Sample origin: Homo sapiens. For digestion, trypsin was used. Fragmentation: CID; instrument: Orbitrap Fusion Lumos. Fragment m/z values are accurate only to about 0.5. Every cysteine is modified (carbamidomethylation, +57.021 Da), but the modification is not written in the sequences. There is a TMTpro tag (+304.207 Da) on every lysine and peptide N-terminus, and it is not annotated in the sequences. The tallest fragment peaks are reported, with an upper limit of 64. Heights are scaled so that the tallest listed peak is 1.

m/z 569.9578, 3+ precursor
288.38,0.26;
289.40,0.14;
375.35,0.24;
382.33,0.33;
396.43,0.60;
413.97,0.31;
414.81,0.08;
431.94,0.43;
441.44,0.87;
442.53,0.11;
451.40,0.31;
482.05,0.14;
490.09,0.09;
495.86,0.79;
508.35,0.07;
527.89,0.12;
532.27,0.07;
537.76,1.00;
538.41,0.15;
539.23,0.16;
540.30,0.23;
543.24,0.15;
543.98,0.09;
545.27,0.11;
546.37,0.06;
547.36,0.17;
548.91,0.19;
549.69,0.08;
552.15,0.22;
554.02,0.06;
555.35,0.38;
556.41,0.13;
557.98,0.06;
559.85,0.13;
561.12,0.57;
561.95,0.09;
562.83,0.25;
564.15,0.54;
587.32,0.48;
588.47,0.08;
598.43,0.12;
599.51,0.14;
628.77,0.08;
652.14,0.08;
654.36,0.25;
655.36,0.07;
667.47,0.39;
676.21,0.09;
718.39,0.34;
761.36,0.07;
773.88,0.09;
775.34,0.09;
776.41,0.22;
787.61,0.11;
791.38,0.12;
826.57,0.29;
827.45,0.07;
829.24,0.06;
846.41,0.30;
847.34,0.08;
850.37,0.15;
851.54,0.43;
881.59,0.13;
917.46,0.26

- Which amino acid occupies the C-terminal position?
  Arginine, i.e. R.

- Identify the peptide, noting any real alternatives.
  WYHAQMPDSLR
Probability correct: 0.99

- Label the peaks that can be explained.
  375.35,y3
587.32,y5
718.39,y6
846.41,y7
917.46,y8
527.89,y9^2
654.36,b2
791.38,b3
396.43,b3^2
431.94,b4^2
495.86,b5^2
561.12,b6^2
667.47,b8^2
564.15,precursor-H2O^3
588.47,y5+i
655.36,b2+i
847.34,y7+i

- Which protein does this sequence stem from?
  Protein ELYS (AHCTF1, Q8WYP5), residues 407 to 417.

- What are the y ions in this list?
  y3, y5, y6, y7, y8 and y9.

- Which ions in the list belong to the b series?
  b2, b3, b4, b5, b6 and b8.

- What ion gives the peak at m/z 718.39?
  That's y6 at m/z 718.39, in other words the last 6 residues (MPDSLR), charge 1+.